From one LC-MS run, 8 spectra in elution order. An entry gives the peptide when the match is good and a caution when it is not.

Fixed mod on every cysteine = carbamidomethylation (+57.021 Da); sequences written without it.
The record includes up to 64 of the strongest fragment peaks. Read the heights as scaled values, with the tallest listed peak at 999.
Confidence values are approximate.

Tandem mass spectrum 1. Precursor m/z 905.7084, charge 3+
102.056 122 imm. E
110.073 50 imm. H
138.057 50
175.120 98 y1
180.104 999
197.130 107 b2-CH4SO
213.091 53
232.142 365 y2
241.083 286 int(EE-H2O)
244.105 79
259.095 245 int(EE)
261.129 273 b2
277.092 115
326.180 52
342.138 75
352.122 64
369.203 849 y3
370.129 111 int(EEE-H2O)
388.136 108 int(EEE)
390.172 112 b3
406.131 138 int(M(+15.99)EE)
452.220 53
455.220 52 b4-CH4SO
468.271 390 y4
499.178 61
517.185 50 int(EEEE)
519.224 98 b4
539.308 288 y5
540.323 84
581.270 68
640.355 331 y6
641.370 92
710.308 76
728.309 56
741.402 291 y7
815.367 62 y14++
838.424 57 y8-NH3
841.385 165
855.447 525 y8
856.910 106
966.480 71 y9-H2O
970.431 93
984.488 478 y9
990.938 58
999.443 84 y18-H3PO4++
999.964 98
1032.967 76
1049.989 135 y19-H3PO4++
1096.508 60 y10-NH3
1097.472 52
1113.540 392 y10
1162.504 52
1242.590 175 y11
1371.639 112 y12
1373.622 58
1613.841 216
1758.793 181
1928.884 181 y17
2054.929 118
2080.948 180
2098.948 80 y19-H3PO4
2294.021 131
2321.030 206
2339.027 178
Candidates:
* IM(+15.99)EETS(+79.97)GIEEEEEEENTTAVHGR [fairly high, 95%]

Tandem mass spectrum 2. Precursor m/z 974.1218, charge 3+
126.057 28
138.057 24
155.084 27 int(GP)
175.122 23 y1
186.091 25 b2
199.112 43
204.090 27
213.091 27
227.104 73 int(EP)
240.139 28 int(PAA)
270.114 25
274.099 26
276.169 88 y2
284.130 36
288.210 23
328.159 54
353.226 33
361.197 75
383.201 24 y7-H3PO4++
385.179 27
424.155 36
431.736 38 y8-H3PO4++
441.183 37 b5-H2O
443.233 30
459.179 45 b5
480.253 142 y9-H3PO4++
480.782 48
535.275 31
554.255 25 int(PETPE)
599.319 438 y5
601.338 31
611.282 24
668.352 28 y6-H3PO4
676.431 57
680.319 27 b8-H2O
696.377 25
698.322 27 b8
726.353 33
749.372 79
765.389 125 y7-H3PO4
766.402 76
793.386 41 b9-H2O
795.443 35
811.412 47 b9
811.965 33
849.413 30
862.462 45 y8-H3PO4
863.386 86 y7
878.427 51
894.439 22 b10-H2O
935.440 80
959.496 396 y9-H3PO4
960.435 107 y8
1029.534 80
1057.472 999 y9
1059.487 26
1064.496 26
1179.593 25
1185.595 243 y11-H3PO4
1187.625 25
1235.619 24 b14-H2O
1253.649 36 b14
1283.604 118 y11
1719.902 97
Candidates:
* GQGSEPAAITGGQVGPETPEPPPS(+79.97)PPETR [fairly high, 90%]

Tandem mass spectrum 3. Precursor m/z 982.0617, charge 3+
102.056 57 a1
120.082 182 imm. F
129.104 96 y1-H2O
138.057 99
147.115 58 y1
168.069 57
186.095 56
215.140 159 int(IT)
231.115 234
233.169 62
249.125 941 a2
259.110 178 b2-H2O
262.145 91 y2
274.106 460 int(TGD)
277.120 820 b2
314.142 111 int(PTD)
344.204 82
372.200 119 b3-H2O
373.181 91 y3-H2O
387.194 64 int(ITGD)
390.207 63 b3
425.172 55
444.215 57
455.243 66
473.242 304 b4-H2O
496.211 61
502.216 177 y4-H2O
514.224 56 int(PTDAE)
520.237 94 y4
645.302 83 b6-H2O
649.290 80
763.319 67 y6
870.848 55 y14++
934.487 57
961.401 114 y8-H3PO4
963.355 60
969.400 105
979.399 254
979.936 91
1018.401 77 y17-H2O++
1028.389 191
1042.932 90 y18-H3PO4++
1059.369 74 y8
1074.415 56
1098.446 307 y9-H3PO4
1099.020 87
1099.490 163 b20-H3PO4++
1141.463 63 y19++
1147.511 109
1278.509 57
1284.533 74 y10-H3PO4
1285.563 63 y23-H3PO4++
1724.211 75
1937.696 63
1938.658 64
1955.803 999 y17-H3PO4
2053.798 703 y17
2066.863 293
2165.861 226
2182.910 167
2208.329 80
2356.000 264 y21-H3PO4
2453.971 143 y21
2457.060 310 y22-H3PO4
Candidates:
* EFITGDVEPTDAESAWHS(+79.97)ENEEEDK [fairly high, 90%]
* EFITGDVEPTDAES(+79.97)AWHSENEEEDK [very low, 5%]

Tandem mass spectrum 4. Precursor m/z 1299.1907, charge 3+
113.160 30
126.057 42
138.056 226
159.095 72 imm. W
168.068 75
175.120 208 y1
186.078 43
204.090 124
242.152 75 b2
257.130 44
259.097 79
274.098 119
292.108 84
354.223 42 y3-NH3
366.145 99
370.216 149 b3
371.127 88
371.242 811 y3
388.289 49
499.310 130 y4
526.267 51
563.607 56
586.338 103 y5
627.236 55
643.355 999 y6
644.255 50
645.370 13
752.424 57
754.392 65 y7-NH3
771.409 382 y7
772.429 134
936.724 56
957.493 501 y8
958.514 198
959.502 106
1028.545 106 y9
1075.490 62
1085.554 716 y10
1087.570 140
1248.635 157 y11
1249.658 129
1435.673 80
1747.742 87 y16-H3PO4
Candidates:
* IQQFDDEEEEEEEGQGSAES(+79.97)DGEYGAWQGSQPVR [medium, 75%]
* IQQFDDEEEEEEEGQGS(+79.97)AESDGEYGAWQGSQPVR [very low, 15%]

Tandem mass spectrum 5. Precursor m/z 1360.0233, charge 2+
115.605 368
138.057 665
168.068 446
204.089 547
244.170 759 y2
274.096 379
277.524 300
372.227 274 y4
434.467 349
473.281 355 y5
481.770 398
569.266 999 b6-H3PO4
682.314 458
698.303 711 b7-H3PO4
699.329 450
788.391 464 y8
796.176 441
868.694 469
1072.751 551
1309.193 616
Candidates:
* GDLS(+79.97)DVEEEEEEEM(+15.99)DVDEATGAPK [fairly high, 90%]

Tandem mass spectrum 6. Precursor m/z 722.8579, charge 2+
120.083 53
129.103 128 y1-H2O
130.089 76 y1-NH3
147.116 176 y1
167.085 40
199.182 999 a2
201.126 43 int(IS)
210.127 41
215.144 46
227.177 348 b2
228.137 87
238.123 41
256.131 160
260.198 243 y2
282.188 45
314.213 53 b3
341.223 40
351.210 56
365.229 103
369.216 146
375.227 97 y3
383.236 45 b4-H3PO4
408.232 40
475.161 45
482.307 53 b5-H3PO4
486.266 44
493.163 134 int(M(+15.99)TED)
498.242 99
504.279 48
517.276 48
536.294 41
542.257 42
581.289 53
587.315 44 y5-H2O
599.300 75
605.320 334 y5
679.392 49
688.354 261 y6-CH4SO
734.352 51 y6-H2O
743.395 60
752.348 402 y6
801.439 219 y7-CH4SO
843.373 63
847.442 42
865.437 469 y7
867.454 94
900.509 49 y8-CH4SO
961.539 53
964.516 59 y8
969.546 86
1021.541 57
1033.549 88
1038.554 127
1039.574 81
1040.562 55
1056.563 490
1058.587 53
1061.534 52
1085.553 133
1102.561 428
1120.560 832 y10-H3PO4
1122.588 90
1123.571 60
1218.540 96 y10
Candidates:
* IISS(+79.97)VIM(+15.99)TEDIK [fairly high, 85%]
* IIS(+79.97)SVIM(+15.99)TEDIK [very low, 10%]

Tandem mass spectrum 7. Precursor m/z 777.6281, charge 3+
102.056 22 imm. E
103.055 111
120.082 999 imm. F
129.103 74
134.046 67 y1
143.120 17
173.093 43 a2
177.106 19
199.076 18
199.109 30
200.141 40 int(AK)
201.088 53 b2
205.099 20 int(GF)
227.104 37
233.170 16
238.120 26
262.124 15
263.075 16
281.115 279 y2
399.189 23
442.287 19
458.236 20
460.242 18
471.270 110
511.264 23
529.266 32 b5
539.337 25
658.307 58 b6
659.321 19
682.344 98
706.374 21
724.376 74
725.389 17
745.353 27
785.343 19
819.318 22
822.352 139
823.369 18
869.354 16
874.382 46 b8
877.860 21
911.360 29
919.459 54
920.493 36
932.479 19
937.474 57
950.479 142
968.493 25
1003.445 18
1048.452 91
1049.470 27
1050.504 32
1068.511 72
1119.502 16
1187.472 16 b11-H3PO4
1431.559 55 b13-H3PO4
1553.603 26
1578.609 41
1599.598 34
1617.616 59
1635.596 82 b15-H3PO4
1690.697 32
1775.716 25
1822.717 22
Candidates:
* AEAKEESEES(+79.97)DEDM(+15.99)GFGLFD [fairly high, 90%]

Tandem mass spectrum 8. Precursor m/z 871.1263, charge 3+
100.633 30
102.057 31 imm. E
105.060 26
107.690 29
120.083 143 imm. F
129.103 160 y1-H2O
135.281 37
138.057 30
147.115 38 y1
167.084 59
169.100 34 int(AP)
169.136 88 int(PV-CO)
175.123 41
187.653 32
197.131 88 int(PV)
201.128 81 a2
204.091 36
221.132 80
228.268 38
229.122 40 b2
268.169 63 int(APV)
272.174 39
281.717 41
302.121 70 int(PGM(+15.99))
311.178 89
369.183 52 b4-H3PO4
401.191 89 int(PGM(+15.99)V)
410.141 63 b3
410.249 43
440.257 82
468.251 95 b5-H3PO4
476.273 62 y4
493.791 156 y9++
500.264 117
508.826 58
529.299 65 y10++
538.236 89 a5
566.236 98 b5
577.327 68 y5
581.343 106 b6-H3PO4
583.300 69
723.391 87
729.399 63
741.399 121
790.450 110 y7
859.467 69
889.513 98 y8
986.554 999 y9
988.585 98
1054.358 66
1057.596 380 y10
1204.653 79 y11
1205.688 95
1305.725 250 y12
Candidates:
* VET(+79.97)GVLKPGM(+15.99)VVTFAPVNVTTEVK [fairly high, 90%]

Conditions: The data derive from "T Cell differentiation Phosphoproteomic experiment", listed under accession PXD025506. The sample analysed here came from Mus musculus. Cells lysed in SDS, S-trap digestion with trypsin, C18 desalting, Fe-NTA phosphopeptide enrichment on AssayMAP Bravo; nanoACQUITY C18 100-min gradient, Q Exactive positive mode DDA, PEAKS label-free quantitation. The sample: strain: D10.G4.1 T cell line; material: CD4+ T cells; time: 10 min; medium: RPMI 1640 with 10% fetal bovine serum and IL-2; extract: Fe-NTA phosphopeptide enrichment of tryptic digest. Protein digestion was performed with trypsin. Instrument: Q Exactive HF.